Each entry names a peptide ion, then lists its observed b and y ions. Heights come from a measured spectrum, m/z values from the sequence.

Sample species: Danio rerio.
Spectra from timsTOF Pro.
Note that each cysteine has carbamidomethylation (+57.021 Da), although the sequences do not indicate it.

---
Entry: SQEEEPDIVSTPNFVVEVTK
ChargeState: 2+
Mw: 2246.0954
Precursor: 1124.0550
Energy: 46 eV
data:
- [216.098, 16, "b2"]
- [345.140, 16, "b3"]
- [474.183, 44, "b4"]
- [476.271, 15, "y4"]
- [575.340, 69, "y5"]
- [603.226, 61, "b5"]
- [674.408, 15, "y6"]
- [815.305, 19, "b7"]
- [928.389, 40, "b8"]
- [1027.458, 74, "b9"]
- [1032.572, 15, "y9"]
- [1133.620, 100, "y10"]
- [1220.652, 19, "y11"]
- [1319.721, 15, "y12"]

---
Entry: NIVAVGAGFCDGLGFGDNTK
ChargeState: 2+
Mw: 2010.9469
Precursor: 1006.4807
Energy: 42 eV
data:
- [228.134, 74, "b2"]
- [327.203, 44, "b3"]
- [362.203, 13, "y3"]
- [398.240, 100, "b4"]
- [477.230, 47, "y4"]
- [497.308, 33, "b5"]
- [534.252, 40, "y5"]
- [554.330, 29, "b6"]
- [625.367, 63, "b7"]
- [681.320, 26, "y6"]
- [682.388, 62, "b8"]
- [738.342, 52, "y7"]
- [829.457, 21, "b9"]
- [851.426, 11, "y8"]
- [908.447, 50, "y9"]
- [989.487, 42, "b10"]
- [1023.474, 26, "y10"]
- [1104.514, 23, "b11"]
- [1161.536, 73, "b12"]
- [1183.505, 23, "y11"]
- [1274.620, 11, "b13"]
- [1330.573, 41, "y12"]
- [1331.641, 10, "b14"]
- [1387.595, 43, "y13"]
- [1515.653, 26, "y15"]

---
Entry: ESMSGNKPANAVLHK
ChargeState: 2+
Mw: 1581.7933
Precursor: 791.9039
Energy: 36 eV
data:
- [284.172, 24, "y2"]
- [397.256, 100, "y3"]
- [496.324, 51, "y4"]
- [606.219, 46, "b6"]
- [681.404, 59, "y6"]
- [734.314, 44, "b7"]
- [752.441, 44, "y7"]
- [849.494, 73, "y8"]
- [977.589, 56, "y9"]
- [1148.653, 95, "y11"]
- [1186.552, 22, "b12"]
- [1299.636, 27, "b13"]

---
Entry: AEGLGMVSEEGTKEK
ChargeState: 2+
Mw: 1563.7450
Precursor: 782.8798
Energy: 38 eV
data:
- [201.087, 25, "b2"]
- [258.108, 62, "b3"]
- [276.155, 71, "y2"]
- [371.193, 61, "b4"]
- [404.250, 14, "y3"]
- [428.214, 13, "b5"]
- [505.298, 17, "y4"]
- [559.254, 63, "b6"]
- [562.320, 66, "y5"]
- [658.323, 62, "b7"]
- [691.362, 30, "y6"]
- [745.355, 75, "b8"]
- [820.405, 46, "y7"]
- [907.437, 100, "y8"]
- [1003.440, 39, "b10"]
- [1006.505, 66, "y9"]
- [1137.546, 32, "y10"]
- [1194.567, 46, "y11"]
- [1289.604, 11, "b13"]
- [1307.651, 13, "y12"]
- [1364.673, 12, "y13"]

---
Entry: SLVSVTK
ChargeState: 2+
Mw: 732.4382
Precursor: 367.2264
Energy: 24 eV
data:
- [201.123, 14, "b2"]
- [248.160, 60, "y2"]
- [300.192, 12, "b3"]
- [347.229, 29, "y3"]
- [387.224, 14, "b4"]
- [434.261, 100, "y4"]
- [533.329, 55, "y5"]
- [646.413, 12, "y6"]

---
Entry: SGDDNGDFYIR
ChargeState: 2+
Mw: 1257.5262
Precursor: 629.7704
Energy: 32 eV
data:
- [260.088, 75, "b3"]
- [288.203, 31, "y2"]
- [451.266, 100, "y3"]
- [546.179, 15, "b6"]
- [598.335, 50, "y4"]
- [713.362, 69, "y5"]
- [770.383, 49, "y6"]
- [884.426, 79, "y7"]
- [999.453, 100, "y8"]